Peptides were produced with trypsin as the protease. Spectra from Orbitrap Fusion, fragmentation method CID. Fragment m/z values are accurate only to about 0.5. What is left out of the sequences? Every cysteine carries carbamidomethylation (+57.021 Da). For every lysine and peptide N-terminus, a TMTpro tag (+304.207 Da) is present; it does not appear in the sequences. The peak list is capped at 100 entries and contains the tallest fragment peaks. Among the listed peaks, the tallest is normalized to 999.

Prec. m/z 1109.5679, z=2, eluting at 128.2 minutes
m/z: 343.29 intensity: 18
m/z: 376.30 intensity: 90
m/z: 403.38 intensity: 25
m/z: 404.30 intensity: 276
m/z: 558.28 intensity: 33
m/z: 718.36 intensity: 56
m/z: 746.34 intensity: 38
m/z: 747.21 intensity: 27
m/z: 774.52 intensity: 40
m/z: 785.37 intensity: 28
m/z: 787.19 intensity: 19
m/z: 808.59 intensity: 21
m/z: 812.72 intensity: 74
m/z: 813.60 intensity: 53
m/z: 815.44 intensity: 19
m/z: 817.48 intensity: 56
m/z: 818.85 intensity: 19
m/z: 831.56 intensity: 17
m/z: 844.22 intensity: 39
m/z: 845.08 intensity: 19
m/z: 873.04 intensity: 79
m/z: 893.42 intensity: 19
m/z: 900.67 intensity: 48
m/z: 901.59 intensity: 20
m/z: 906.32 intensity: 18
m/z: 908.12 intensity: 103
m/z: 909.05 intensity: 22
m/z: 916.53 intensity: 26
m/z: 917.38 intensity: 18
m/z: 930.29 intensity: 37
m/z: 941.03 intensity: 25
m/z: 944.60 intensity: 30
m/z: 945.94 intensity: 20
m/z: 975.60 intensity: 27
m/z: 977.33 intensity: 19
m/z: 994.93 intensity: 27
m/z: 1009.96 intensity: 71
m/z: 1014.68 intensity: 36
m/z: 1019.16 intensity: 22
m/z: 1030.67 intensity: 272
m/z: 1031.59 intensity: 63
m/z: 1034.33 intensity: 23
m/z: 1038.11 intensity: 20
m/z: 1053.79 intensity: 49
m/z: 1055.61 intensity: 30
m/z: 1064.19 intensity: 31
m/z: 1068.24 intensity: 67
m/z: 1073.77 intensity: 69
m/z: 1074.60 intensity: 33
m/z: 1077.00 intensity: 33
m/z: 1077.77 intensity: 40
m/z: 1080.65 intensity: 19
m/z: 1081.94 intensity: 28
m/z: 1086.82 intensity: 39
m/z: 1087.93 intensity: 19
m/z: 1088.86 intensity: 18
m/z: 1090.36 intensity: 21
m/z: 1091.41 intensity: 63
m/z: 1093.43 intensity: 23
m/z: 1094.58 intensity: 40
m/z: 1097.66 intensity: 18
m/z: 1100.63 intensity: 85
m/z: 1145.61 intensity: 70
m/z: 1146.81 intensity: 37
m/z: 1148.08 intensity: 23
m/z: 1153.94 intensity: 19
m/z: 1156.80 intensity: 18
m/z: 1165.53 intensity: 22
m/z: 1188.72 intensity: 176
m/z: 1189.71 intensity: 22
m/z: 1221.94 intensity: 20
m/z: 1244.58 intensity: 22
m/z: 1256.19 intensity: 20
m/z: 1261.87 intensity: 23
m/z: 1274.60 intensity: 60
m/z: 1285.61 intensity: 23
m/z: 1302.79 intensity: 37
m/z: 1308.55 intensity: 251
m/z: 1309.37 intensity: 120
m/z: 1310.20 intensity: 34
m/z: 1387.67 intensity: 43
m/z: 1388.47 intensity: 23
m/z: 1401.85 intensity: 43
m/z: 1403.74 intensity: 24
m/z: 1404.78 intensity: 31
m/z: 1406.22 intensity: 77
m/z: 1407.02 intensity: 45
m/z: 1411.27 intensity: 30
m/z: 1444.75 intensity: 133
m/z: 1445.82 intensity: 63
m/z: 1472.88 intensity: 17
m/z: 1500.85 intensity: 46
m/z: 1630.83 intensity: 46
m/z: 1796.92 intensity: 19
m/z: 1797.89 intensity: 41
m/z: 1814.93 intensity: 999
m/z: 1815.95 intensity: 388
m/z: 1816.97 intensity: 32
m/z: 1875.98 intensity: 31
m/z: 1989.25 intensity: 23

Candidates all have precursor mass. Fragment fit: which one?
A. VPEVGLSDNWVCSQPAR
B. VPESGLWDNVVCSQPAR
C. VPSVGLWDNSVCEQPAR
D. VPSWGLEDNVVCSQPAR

D
Count the b and y ions that match: 10 for A, 18 for B, 8 for C and 24 for D.

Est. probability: 99%
Peak assignments:
| m/z | ion |
|---|---|
| 343.29 | y3 |
| 376.30 | a1 |
| 404.30 | b1 |
| 558.28 | y5 |
| 718.36 | y6 |
| 774.52 | b4 |
| 817.48 | y7 |
| 831.56 | b5 |
| 908.12 | y16^2 |
| 944.60 | b6 |
| 1030.67 | y9 |
| 1031.59 | y9 M+1 |
| 1055.61 | b7-H2O |
| 1073.77 | b7 |
| 1074.60 | b7 M+1 |
| 1100.63 | precursor-H2O^2 |
| 1145.61 | y10 |
| 1146.81 | y10 M+1 |
| 1188.72 | b8 |
| 1189.71 | b8 M+1 |
| 1274.60 | y11 |
| 1285.61 | b9-NH3 |
| 1302.79 | b9 |
| 1387.67 | y12 |
| 1401.85 | b10 |
| 1444.75 | y13 |
| 1445.82 | y13 M+1 |
| 1500.85 | b11 |
| 1630.83 | y14 |
| 1796.92 | y16-H2O |
| 1797.89 | y16-NH3 |
| 1814.93 | y16 |
| 1815.95 | y16 M+1 |
| 1875.98 | b14 |